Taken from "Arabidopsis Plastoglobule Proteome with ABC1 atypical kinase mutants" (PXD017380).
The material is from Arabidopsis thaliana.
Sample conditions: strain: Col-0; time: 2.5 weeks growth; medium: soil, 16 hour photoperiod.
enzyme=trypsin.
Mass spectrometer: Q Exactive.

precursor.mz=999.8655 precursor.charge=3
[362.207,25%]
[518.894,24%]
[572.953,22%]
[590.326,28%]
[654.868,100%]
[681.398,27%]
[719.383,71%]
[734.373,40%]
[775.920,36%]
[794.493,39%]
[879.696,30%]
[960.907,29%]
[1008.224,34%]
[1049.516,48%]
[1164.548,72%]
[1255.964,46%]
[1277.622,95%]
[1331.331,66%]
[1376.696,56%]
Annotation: y3 (362.207), y5 (590.326), y7 (734.373), y10 (1049.516), y11 (1164.548), y12 (1277.622), y13 (1376.696), b8 (681.398), b9 (794.493)
First choice: VPIAATGAISIENAEIAVLDSDIGSVESQK [90%]
Modifications: none
Molecular formula: C129H217N33O48
Explained intensity: 48%
Cleavages seen: 9 of 29
Neutral mass: 2996.575 Da